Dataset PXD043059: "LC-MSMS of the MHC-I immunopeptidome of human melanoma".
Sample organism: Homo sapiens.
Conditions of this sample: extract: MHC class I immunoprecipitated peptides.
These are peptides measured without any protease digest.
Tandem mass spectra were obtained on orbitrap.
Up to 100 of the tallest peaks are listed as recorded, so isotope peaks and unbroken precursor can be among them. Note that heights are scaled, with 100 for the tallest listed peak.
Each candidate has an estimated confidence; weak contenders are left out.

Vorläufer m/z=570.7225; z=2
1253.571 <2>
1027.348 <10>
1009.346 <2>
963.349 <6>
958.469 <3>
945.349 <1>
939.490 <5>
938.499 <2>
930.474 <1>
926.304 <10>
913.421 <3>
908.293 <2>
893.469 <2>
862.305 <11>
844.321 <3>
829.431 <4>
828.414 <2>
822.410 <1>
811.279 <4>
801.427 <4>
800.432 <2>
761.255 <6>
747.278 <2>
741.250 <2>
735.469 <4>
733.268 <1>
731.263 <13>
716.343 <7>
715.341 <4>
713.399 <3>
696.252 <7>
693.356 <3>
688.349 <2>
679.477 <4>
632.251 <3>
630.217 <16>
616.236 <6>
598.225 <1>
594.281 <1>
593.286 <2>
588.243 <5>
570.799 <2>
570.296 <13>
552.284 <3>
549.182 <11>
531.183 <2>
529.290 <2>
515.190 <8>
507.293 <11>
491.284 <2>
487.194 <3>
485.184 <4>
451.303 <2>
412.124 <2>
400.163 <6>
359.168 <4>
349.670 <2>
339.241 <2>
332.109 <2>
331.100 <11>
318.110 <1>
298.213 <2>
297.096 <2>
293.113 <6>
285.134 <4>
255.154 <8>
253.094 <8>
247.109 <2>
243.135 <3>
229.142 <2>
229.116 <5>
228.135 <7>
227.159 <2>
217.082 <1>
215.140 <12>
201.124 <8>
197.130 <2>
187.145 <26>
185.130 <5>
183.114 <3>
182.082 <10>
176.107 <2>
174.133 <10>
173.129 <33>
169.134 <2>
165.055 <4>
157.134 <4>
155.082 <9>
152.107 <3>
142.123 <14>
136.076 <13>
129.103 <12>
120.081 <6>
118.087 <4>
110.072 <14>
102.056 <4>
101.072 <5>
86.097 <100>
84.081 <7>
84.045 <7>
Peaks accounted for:
ion	m/z
imm. L/I	86.097
imm. H	110.072
imm. F	120.081
a2	187.145
b2-H2O	197.130
b2	215.140
y2	297.096
TDD internal	332.109
DFH internal	400.163
y3	412.124
y4-CH4SO	485.184
b8-H2O^2	487.194
DDFH internal	515.190
y4	549.182
y5-CH4SO	632.251
y5	696.252
y6-CH4SO	747.278
y6	811.279
y7-CH4SO	862.305
y7-H2O	908.293
y7	926.304
y8-H2O	1009.346
y8	1027.348
Hits: {"ITDDFHDM(ox)M": "75%", "ITDDFHDMM(ox)": "25%"}
Protein: Endoplasmin (HSP90B1, P14625)
Location: 418-426
Precursor neutral mass: 1139.430 Da